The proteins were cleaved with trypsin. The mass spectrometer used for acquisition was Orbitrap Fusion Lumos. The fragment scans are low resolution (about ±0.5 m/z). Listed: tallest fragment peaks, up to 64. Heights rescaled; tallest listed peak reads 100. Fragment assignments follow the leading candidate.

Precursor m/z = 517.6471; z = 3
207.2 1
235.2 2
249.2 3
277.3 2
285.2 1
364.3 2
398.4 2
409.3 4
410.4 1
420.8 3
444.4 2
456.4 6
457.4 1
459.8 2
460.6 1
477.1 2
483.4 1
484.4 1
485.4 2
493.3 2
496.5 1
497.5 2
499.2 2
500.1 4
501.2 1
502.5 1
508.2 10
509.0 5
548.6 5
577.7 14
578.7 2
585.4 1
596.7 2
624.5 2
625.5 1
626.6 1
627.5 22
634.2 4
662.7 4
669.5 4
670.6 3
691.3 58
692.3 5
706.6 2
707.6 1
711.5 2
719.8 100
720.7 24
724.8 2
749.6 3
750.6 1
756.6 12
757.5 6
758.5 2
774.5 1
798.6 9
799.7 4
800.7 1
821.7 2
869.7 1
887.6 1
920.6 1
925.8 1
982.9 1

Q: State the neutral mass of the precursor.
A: 1549.919 Da [(m/z − 1.00728) × 3].

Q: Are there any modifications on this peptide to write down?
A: Negative.

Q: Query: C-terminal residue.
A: Lysine (K)

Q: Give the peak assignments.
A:
| m/z | ion |
|---|---|
| 364.3 | y6^2+ |
| 420.8 | y7^2+ |
| 456.4 | y4 |
| 457.4 | y4 iso1 |
| 548.6 | b11^2+ |
| 577.7 | y10^2+ |
| 634.2 | y11^2+ |
| 662.7 | y12^2+ |
| 691.3 | y13^2+ |
| 711.5 | b8 |
| 719.8 | y14^2+ |

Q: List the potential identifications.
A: IGGGLIAELRDPIVK
Confidence in the match: 99%

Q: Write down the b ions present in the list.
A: b8 and b11.

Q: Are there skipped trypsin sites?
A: The peptide has 1, after R10.

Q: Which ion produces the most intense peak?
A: The m/z 719.8 peak is y14^2+, meaning the last 14 residues (GGGLIAELRDPIVK), charge 2+.

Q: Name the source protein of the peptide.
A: Uncharacterized protein (SELMODRAFT_112658, D8SAF3), residues 227 to 241 (other genes whose proteins hold it: 1).